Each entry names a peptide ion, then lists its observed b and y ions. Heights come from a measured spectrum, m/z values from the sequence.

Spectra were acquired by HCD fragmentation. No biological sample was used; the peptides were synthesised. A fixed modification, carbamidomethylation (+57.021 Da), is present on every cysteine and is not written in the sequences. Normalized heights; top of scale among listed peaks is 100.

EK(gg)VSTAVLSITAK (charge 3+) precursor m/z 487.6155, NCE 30
147.113	9	y1
218.150	13	y2
316.703	7	y6^2
319.198	30	y3
365.690	2	b6^2
366.237	2	y7^2
372.188	7	b2
432.282	16	y4
471.256	7	b3
519.314	93	y5
558.288	2	b4
632.398	100	y6
659.336	9	b5
730.373	52	b6
802.503	6	y8
829.441	20	b7

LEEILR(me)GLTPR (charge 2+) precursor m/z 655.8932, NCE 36
175.119	52	y1
243.134	91	b2
272.172	36	y2
357.224	4	y6^2
372.177	94	b3
373.219	13	y3
413.767	5	y7^2
470.309	69	y8^2
485.261	28	b4
486.303	4	y4
534.830	100	y9^2
543.325	91	y5
599.351	13	y10^2
768.461	11	b6
825.483	4	b7
938.567	19	b8
1039.615	52	b9
1136.667	6	b10

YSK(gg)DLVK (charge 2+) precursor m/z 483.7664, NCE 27
147.113	57	y1
246.181	14	y2
251.103	29	b2
359.265	16	y3
402.235	15	y6^2
474.292	18	y4
608.267	10	b4
716.430	52	y5
721.352	12	b5
803.462	100	y6
820.420	20	b6

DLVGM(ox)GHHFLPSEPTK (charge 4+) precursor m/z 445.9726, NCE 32
147.113	28	y1
173.110	7	y3^2
229.118	95	b2
248.160	19	y2
328.187	3	b3
329.674	5	y6^2
345.213	100	y3
375.183	3	b10^3
417.216	2	y11^3
432.195	5	b8^2
474.256	6	y4
479.559	16	b13^3
485.235	6	y13^3
505.729	3	b9^2
528.280	7	y9^2
532.244	3	b5
561.288	12	y5
562.271	5	b10^2
596.809	3	y10^2
625.320	6	y11^2
658.341	40	y6
698.838	3	y12^2
718.835	41	b13^2
726.324	1	b7
727.348	18	y13^2
771.425	6	y7
863.383	2	b8
918.493	2	y8
1010.451	2	b9
1055.552	2	y9